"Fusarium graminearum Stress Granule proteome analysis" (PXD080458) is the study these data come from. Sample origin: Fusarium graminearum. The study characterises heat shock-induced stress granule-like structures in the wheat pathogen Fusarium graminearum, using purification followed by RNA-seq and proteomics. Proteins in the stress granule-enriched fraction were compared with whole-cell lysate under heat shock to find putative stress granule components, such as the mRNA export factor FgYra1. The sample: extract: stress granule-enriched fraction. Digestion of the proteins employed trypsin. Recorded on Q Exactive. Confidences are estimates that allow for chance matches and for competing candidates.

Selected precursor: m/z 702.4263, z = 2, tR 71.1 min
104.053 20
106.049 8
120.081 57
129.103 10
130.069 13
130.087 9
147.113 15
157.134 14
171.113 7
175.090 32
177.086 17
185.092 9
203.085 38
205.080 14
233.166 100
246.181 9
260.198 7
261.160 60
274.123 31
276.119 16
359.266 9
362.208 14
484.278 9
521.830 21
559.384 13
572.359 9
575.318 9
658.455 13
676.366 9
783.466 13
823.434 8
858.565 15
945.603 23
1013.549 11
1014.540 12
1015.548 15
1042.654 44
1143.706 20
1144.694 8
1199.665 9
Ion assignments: 147.113 [y1+ +K], 260.198 [y2+ +I], 359.266 [y3+ +V], 559.384 [y5+ +SL], 658.455 [y6+ +V], 858.565 [y8+ +SL], 945.603 [y9+ +S], 1042.654 [y10+ +P], 521.830 [y10++], 1143.706 [y11+ +T], 572.359 [y11++], 261.160 [b2+ +FI], 362.208 [b3+ +T], 129.103 [y1-H2O+], 130.087 [y1-NH3+], 233.166 [a2+], 185.092 [internal PS], 484.278 [internal PSSLV], 120.081 [Imm-F]
Top candidate: FITPSSLVSLVIK
Confidence: 99%
Mods: none; Calculated mass: 1402.8436 Da; Error: -3.9 ppm; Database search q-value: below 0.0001; Source protein: J domain-containing protein (FUG_LOCUS103836, A0A2H3FM03); Protein positions: 465-477; Residues the ladder does not order: F1-I2, S6-L7, S9-L10